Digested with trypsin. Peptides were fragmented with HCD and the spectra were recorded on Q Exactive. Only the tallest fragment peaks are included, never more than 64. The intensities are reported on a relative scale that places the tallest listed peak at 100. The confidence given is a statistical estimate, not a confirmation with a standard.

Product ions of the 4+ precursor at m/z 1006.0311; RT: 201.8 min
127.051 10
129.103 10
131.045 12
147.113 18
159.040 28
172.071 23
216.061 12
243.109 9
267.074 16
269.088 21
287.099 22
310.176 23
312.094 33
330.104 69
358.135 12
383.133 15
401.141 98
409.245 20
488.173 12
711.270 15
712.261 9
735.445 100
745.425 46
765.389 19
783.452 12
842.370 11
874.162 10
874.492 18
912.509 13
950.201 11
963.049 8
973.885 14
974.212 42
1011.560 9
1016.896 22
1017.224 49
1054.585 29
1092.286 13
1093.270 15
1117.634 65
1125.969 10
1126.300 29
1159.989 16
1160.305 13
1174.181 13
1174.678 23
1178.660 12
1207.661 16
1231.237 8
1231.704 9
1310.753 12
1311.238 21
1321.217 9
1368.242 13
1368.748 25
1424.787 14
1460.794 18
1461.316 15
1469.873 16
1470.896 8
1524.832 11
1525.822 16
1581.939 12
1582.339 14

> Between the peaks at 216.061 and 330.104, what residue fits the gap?
Measured gap 114.043 versus residue mass 114.043: a match to asparagine (N).

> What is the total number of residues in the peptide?
A total of 36 residues.

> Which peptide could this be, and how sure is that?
{"[+43.0058]-DGNASGTTLLEALDC[+57.0215]ILPPTRPTDKPLRLPLQDVYK": "very likely"}

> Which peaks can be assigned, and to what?
y(1) 147.113
y(2) 310.176
y(3) 409.245
y(12) 1469.873
y(12) 2+ 735.445
y(19) 2+ 1117.634
y(19) 3+ 745.425
y(20) 2+ 1174.181
y(22) 2+ 1310.753
y(22) 3+ 874.162
y(23) 2+ 1368.242
y(23) 3+ 912.509
y(24) 2+ 1424.787
y(24) 3+ 950.201
y(25) 3+ 973.885
y(26) 2+ 1524.832
y(26) 3+ 1016.896
y(27) 3+ 1054.585
y(28) 3+ 1092.286
y(29) 3+ 1125.969
y(31) 3+ 1178.660
y(32) 3+ 1207.661
b(1) 159.040
b(2) 216.061
b(3) 330.104
b(4) 401.141
b(5) 488.173
y(1)-H2O 129.103
b(3)-H2O 312.094
b(4)-H2O 383.133
b(9)-H2O 842.370
a(1) 131.045
int GN 172.071
int GNA 243.109
y(22) 3+ isotope 874.492
y(25) 3+ isotope 974.212
y(26) 3+ isotope 1017.224
y(29) 3+ isotope 1126.300
y(20) 2+ isotope 1174.678
y(23) 2+ isotope 1368.748

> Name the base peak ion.
m/z 735.445 = y(12) 2+; the last 12 residues (KPLRLPLQDVYK), charge 2+.

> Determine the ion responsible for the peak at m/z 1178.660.
The ion observed at m/z 1178.660 is y(31) 3+. It represents the last 31 residues (GTTLLEALDCILPPTRPTDKPLRLPLQDVYK), charge 3+.

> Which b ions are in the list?
b1, b2, b3, b4 and b5.

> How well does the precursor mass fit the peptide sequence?
Theoretical m/z 1006.0320; mass error -0.9 ppm.